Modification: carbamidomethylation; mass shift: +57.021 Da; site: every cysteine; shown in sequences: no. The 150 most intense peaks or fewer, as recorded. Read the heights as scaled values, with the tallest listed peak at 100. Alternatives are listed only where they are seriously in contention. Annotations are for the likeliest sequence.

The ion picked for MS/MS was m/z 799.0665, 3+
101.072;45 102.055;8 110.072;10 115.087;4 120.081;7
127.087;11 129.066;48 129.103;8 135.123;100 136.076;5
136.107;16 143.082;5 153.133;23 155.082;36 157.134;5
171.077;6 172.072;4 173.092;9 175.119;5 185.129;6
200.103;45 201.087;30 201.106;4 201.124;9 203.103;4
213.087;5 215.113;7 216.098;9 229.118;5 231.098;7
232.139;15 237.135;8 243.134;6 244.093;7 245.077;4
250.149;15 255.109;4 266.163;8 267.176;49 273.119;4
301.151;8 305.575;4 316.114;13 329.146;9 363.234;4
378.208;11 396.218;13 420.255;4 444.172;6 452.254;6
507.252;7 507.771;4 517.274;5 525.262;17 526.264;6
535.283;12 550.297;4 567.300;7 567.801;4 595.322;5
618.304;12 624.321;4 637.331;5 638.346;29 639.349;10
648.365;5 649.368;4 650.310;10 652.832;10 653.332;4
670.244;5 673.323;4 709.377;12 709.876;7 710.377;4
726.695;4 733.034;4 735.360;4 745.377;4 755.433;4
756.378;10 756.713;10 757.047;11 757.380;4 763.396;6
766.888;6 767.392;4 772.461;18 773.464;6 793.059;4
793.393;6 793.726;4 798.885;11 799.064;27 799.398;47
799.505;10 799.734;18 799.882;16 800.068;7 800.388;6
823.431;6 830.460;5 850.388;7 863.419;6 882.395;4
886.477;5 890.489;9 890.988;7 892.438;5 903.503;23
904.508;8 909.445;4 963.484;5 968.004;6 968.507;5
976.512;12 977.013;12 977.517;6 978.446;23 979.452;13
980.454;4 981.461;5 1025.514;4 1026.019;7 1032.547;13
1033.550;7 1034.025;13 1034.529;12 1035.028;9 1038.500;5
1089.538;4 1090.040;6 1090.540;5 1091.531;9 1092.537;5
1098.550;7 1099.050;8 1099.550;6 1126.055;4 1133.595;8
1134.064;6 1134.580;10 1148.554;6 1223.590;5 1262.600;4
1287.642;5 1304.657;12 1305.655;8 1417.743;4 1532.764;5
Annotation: a2 (101.072), imm(E) (102.055), AA-CO internal (115.087), b2 (129.066), y1-H2O (135.123), y1-NH3 (136.107), AA internal (143.082), y1 (153.133), GN internal (172.072), AE-CO internal (173.092), b3 (200.103), AE internal (201.087), b3 M+1 (201.106), LD-CO internal (201.124), TE-CO internal (203.103), TE-H2O internal (213.087), NT internal (216.098), LD internal (229.118), TE internal (231.098), LE internal (243.134), EN internal (244.093), ED internal (245.077), y2-NH3 (250.149), GNT-H2O internal (255.109), MK(+6.02) internal (266.163), y2 (267.176), GNT internal (273.119), a4 (301.151), AED internal (316.114), b4 (329.146), DK(+6.02)L internal (363.234), y3-H2O (378.208), y3 (396.218), GDK(+6.02)L internal (420.255), b5 (444.172), y7(2+) (452.254), y4-H2O (507.252), y8-H2O(2+) (507.771), y4 (525.262), y4 M+1 (526.264), y9(2+) (567.300), y9(2+) M+1 (567.801), y10(2+) (624.321), y5 (638.346), y5 M+1 (639.349), y11(2+) (652.832), y11(2+) M+1 (653.332), b14-H2O(2+) (673.323), y12(2+) (709.377), y12(2+) M+1 (709.876), y12(2+) M+2 (710.377), y6-NH3 (755.433), y20(3+) (756.378), y20(3+) M+1 (756.713), y20(3+) M+2 (757.047), y20(3+) M+3 (757.380), y13(2+) (766.888), y13(2+) M+1 (767.392), y6 (772.461), y6 M+1 (773.464), prec-H2O(3+) (793.059), prec-H2O(3+) M+1 (793.393), prec-H2O(3+) M+2 (793.726), prec(3+) (799.064), prec(3+) M+1 (799.398), prec(3+) M+2 (799.734), prec(3+) M+3 (800.068), y14(2+) (823.431), b9 (863.419), y7-NH3 (886.477), y15(2+) (890.489), y15(2+) M+1 (890.988), y7 (903.503), y7 M+1 (904.508), y17-NH3(2+) (968.004), y17-NH3(2+) M+1 (968.507), y17(2+) (976.512), y17(2+) M+1 (977.013), y17(2+) M+2 (977.517), b10 (978.446), b10 M+1 (979.452), b10 M+2 (980.454), b10 M+3 (981.461), y8 (1032.547), y8 M+1 (1033.550), y18(2+) (1034.025), y18(2+) M+1 (1034.529), y18(2+) M+2 (1035.028), y19-H2O(2+) (1089.538), y19-NH3(2+) (1090.040), y19-NH3(2+) M+1 (1090.540), b11 (1091.531), b11 M+1 (1092.537), y19(2+) (1098.550), y19(2+) M+1 (1099.050), y19(2+) M+2 (1099.550), y9 (1133.595), y20(2+) (1134.064), b12 (1148.554), b13 (1262.600), y11 (1304.657), y11 M+1 (1305.655), y12 (1417.743), y13 (1532.764)
Ranking:
  GAAEDGDK(+6.02)LDIGNTEMK(+6.02)LEENK(+6.02), 0.99
Mods: a heavy SILAC label on K8, a heavy SILAC label on K17 and a heavy SILAC label on K22
Elemental formula: C79[13C]18H161N27O40S
Error: +2.4 ppm
Bonds covered: 19 of 21
From protein: B-cell receptor-associated protein 31 (Bcap31, Q61335)

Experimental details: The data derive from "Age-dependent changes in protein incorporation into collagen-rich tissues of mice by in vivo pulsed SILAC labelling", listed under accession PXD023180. In terms of species, the sample is from Mus musculus. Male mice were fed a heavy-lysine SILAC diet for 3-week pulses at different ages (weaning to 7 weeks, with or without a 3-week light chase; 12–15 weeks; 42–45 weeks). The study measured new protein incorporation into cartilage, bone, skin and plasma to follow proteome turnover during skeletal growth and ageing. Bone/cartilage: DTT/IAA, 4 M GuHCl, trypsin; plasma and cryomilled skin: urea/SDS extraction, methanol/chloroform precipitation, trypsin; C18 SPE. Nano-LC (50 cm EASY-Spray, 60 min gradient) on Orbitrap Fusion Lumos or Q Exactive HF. Conditions of this sample: treatment: pulsed SILAC heavy lysine diet. Proteins were digested with trypsin. Ions fragmented via HCD.